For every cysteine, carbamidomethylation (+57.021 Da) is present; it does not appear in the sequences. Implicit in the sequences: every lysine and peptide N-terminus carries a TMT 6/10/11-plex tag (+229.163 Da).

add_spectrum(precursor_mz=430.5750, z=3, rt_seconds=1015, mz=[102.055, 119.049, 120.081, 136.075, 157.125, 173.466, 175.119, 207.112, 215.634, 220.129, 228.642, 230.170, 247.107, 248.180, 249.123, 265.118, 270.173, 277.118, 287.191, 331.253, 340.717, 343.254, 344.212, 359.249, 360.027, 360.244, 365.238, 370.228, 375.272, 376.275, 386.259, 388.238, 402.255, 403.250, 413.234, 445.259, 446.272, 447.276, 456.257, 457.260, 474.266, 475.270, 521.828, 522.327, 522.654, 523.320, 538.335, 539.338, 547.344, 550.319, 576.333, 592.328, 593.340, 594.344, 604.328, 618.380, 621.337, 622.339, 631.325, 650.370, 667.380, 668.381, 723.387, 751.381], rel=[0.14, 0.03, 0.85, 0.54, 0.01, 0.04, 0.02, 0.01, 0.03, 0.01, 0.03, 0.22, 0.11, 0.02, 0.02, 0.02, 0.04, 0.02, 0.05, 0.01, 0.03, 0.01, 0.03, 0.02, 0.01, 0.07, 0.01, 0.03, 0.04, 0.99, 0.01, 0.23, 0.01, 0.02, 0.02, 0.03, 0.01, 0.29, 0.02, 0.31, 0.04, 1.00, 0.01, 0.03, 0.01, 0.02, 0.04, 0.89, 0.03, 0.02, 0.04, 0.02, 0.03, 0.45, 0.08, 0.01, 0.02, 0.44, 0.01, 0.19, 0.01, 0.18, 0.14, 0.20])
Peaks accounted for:
mz,ion
376.275,y1 +K
539.338,y2 +Y
270.173,y2^2+
668.381,y3 +E
287.191,b1 +G
388.238,b2 +T
475.270,b3 +S
622.339,b4 +F
751.381,b5 +E
359.249,y1-17
650.370,y3-18
370.228,b2-18
457.260,b3-18
604.328,b4-18
360.244,a2
447.276,a3
594.344,a4
723.387,a5
249.123,FE-28 internal
277.118,FE internal
102.055,immonium E
120.081,immonium F
136.075,immonium Y
230.170,intact tag
Matches:
* GTSFEYK | 99%
Modified residues: only the fixed ones | Intensity explained: 89% | Backbone bonds with an ion: 6 of 6 | Source protein: Glucoamylase (CTHT_0002240, G0RZA2) | Position in protein: 623-629 | Precursor neutral mass: 1288.703 Da | Stretches of unproven order: none

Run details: Organism(s): Thermochaetoides thermophila. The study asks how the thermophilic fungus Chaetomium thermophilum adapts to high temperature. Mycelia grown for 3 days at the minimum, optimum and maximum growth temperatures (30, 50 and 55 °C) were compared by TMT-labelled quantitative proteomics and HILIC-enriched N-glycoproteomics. The protease used was trypsin. Instrument: Q Exactive Plus (fragmentation by HCD).